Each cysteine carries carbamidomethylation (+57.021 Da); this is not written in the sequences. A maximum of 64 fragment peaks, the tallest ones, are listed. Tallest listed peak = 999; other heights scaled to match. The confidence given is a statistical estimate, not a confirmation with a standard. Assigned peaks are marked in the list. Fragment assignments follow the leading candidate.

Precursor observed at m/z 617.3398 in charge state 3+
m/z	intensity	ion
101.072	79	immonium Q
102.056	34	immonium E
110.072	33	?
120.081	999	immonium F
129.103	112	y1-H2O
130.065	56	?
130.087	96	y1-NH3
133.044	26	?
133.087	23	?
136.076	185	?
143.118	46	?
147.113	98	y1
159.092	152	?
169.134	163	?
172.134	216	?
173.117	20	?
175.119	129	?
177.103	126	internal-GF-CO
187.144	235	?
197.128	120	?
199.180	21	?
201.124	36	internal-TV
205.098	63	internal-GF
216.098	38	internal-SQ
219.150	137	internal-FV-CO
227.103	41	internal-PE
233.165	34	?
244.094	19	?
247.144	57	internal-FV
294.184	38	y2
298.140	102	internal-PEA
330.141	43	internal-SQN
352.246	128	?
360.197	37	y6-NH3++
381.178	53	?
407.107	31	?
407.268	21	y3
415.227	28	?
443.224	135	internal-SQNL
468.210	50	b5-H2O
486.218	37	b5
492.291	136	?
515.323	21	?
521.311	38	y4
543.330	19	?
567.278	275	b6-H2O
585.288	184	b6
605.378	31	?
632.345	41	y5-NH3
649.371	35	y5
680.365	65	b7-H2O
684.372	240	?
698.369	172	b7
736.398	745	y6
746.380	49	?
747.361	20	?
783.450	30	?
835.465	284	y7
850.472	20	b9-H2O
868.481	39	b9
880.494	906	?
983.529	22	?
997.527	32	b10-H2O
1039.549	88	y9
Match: SPEATVILGFVSQNLFK
Chance of being right: 0.99
Alternatives: n/a
Formula: C86H136N20O25
Monoisotopic mass: 1848.9985 Da
Error: -0.5 ppm
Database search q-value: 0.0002
Species: Trypanosoma brucei

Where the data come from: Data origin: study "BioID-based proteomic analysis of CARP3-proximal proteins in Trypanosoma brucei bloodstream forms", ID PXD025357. Species of origin: Trypanosoma brucei. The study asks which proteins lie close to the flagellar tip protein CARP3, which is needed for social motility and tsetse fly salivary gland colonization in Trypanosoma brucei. Recorded for this sample: material: cells; time: bloodstream form. Protein digestion was performed with trypsin. The spectra were recorded on Q Exactive. The peak lists were processed by MaxQuant, which moves fragments of known charge to their 1+ m/z.